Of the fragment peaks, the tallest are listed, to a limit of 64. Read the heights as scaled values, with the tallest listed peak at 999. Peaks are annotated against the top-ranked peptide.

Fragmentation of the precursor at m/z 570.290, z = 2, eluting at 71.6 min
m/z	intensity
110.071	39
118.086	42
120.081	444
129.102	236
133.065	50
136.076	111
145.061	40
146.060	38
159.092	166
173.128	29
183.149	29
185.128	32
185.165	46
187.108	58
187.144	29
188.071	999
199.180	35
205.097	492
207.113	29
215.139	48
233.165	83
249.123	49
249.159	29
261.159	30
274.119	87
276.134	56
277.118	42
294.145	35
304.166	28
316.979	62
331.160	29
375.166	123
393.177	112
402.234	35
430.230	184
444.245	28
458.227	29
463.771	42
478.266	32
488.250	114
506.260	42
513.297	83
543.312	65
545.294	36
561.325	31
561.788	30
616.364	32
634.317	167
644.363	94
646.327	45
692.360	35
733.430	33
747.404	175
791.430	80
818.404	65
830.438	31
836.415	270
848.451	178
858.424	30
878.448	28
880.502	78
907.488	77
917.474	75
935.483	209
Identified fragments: 205.10 = y1 +W, 304.17 = y2 +V, 634.32 = y5 +KSD, 747.40 = y6 +I, 848.45 = y7 +T, 145.06 = b2 +GS, 393.18 = b4 +FT, 506.26 = b5 +I, 836.42 = b8 +KSD, 935.48 = b9 +V, 830.44 = y7-H2O, 274.12 = b3-H2O, 375.17 = b4-H2O, 488.25 = b5-H2O, 818.40 = b8-H2O, 917.47 = b9-H2O, 478.27 = a5, 907.49 = a9, 187.14 = TI-CO internal, 215.14 = TI internal, 249.12 = FT internal, 331.16 = KSD internal, 430.23 = KSDV internal, 444.25 = IKSD internal, 120.08 = imm. F, 159.09 = imm. W
Top hit: GSFTIKSDVW (99%)
Formula: C53H78N12O16
Calculated mass: 1138.5659 Da
Cleavages seen: 6 of 9
Protein's organism: Homo sapiens
Order not fixed by the main ion series: G1-S2, K6-D8

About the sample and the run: Sample species: Homo sapiens. Recorded for this sample: extract: HLA-I bound peptides (immunoprecipitation). Proteolytic digestion was not part of the sample preparation. For these measurements the instrument was Orbitrap Fusion Lumos and fragmentation was done by HCD.